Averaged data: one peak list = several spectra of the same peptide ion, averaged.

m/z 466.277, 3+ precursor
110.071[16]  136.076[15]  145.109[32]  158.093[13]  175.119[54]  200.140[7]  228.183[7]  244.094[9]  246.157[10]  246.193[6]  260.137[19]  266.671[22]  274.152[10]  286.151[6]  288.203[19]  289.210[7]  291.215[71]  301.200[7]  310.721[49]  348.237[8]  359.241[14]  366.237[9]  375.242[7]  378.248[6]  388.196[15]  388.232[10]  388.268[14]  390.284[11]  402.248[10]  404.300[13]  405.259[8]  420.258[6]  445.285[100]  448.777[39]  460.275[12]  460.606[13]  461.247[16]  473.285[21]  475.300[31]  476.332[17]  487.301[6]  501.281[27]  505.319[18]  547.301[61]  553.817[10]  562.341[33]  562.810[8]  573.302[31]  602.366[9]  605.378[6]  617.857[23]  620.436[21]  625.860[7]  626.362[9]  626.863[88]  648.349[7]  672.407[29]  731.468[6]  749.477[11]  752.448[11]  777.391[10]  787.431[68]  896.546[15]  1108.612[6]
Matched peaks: intact tag (145.11); a_1 (246.16); b_1 (274.15); y_1 (291.22); y_3²⁺ (310.72); y_4-H2O²⁺ (366.24); y_4²⁺ (375.24); b_2 (388.20); y_5²⁺ (448.78); precursor-H2O³⁺ (460.28); precursor-NH3³⁺ (460.61); a_3 (473.29); b_3 (501.28); y_6²⁺ (505.32); y_7²⁺ (562.34); y_3 (620.44); b_4 (648.35); y_4-H2O (731.47); y_4 (749.48); b_5 (777.39); y_5 (896.55)
Possible identities: {"(+144.10)-ENIFEGK(+144.10)K(+144.10)": 0.99}
Mods: an iTRAQ 4-plex tag on the N-terminus, an iTRAQ 4-plex tag on K7 and an iTRAQ 4-plex tag on K8
Formula: C55[13C]9H105N14[15N]3O17
Intensity explained: 34%
Protein match: Endoplasmic reticulum-resident calcium binding protein (ERC, Q8IIR7)
Species: Plasmodium falciparum
Stretches of unproven order: G6-K7

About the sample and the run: Species of origin: Plasmodium falciparum. The experiment used HCD for fragmentation.